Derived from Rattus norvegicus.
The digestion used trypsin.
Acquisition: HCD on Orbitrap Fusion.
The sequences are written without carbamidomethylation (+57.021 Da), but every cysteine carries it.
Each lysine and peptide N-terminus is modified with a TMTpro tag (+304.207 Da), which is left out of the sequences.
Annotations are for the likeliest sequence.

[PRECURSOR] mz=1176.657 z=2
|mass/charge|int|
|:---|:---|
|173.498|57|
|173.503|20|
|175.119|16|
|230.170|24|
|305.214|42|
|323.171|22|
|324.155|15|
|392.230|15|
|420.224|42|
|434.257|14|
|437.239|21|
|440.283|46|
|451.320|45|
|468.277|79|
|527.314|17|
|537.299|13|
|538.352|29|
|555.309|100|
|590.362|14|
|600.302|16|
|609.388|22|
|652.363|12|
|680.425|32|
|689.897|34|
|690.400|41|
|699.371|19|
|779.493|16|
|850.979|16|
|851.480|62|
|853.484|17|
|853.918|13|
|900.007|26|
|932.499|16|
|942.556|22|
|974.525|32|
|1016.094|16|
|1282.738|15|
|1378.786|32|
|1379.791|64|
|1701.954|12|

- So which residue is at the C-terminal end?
  Lysine [K].

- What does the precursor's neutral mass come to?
  The expression (m/z − 1.00728) × 2 evaluates to 2351.299 Da.

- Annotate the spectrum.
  {"451.320": "y1 +K", "538.352": "y2 +S", "609.388": "y3 +A", "680.425": "y4 +A", "779.493": "y5 +V", "942.556": "y6 +Y", "1378.786": "y10", "689.897": "y10²⁺", "850.979": "y13²⁺ +PPQ", "468.277": "b1 +Y", "555.309": "b2 +S", "652.363": "b3 +P", "974.525": "b6 +PPQ", "537.299": "b2-H2O", "440.283": "a1", "527.314": "a2", "323.171": "int. PPQ", "324.155": "int. PPE", "420.224": "int. PPPQ", "437.239": "int. PPEL", "600.302": "int. PPELY", "699.371": "int. PPELYV", "305.214": "intact tag", "690.400": "y10²⁺ iso1"}

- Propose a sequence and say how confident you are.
  YSPPPQPPELYVAASK
Reliability: very strong

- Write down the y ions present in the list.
  y1, y2, y3, y4, y5, y6, y10 and y13.